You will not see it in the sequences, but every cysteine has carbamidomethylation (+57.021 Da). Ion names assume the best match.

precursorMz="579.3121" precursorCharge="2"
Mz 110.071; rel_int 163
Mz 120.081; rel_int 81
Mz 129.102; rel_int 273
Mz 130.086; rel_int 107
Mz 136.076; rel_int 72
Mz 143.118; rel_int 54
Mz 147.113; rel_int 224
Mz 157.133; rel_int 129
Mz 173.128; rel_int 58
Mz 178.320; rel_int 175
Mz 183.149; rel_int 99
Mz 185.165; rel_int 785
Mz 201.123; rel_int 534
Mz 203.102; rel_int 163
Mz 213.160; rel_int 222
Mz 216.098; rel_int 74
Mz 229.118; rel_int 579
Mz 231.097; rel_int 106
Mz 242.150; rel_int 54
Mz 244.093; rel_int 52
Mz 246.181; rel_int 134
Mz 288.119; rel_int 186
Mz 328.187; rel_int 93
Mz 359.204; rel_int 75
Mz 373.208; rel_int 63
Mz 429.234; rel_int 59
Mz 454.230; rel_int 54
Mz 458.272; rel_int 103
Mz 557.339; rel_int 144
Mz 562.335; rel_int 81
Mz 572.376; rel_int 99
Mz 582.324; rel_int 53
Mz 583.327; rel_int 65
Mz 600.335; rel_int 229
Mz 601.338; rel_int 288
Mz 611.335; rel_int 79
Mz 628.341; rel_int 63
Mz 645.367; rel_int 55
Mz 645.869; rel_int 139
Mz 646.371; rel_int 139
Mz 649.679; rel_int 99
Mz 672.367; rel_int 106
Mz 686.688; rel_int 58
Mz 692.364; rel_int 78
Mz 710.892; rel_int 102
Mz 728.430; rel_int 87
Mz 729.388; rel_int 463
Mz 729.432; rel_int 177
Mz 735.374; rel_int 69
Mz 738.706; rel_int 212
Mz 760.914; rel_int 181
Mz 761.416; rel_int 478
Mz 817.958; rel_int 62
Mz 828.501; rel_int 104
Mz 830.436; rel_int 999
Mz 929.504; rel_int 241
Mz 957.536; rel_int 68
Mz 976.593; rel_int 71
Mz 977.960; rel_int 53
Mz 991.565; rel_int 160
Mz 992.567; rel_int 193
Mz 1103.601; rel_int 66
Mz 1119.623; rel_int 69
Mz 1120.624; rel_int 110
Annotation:
* 203.102 = y2 +PS
* 359.204 = y3 +R
* 458.272 = y4 +V
* 557.339 = y5 +V
* 672.367 = y6 +D
* 729.388 = y7 +G
* 830.436 = y8 +T
* 929.504 = y9 +V
* 229.118 = b2 +DL
* 328.187 = b3 +V
* 429.234 = b4 +T
* 201.123 = a2
Assignment: DLVTGDVVRPS, 99%
Modified residues: none | Chemical formula: C49H84N14O18 | Mass error: +0.7 ppm | Share of listed intensity explained: 34% | Cleavages seen: 8 of 10 | Measured neutral mass: 1156.610 Da | Residues whose order the peaks leave open: D1-L2, P10-S11

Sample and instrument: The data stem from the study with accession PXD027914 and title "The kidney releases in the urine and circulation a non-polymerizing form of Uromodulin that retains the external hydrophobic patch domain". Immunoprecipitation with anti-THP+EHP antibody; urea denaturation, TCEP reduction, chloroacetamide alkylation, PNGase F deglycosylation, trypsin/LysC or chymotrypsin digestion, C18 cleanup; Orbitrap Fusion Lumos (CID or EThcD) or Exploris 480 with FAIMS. Recorded for this sample: organism: Homo sapiens; method: Orbitrap Fusion Lumos, trypsin digest, EThcD. The proteins were cleaved with trypsin. Frag. method: HCD.